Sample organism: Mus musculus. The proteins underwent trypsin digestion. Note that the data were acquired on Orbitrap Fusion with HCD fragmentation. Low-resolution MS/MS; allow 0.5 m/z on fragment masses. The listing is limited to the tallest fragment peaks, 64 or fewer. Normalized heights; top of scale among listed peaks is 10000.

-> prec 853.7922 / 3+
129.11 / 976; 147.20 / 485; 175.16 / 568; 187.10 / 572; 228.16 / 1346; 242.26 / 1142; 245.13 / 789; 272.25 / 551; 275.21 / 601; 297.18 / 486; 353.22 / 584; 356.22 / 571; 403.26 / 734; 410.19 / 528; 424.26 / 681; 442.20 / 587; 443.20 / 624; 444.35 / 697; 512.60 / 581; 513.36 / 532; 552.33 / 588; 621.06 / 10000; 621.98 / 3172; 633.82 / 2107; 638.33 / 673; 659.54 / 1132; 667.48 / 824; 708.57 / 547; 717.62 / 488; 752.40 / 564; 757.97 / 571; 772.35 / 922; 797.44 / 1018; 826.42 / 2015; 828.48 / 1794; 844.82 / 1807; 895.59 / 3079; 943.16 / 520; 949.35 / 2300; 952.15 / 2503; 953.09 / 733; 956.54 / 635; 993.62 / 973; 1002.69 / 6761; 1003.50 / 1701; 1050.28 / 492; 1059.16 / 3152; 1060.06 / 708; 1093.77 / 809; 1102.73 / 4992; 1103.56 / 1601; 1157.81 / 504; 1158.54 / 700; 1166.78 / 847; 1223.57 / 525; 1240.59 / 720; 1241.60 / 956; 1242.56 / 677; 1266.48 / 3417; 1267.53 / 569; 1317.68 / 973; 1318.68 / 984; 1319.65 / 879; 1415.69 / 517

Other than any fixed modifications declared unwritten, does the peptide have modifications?
None to report.

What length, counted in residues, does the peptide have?
Residues: 24.

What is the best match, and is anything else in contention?
  GGLQSITLTSSVDESQKPNTLKQK (confidence 0.99)

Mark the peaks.
129.11,y1-H2O
147.20,y1
228.16,b3
275.21,y2
356.22,b4
403.26,y3
443.20,b5
708.57,y12^2
752.40,b8-H2O
757.97,y13^2
772.35,y21-H2O^3
828.48,y7
844.82,y15^2
895.59,y16^2
943.16,y17-H2O^2
952.15,y17^2
956.54,y8
993.62,y18-H2O^2
1002.69,y18^2
1059.16,y19^2
1093.77,y20-H2O^2
1102.73,y20^2
1157.81,y21-H2O^2
1166.78,y21^2
1241.60,b13-H2O
1242.56,b13-H2O+i
1415.69,y12

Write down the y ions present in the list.
y1, y2, y3, y7, y8, y12, y13, y15, y16, y17, y18, y19, y20 and y21.

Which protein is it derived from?
DNA-directed RNA polymerase, mitochondrial (Polrmt, Q8BKF1), residues 1063 to 1086.

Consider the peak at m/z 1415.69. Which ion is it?
The m/z 1415.69 peak is y12, meaning the last 12 residues (DESQKPNTLKQK), charge 1+.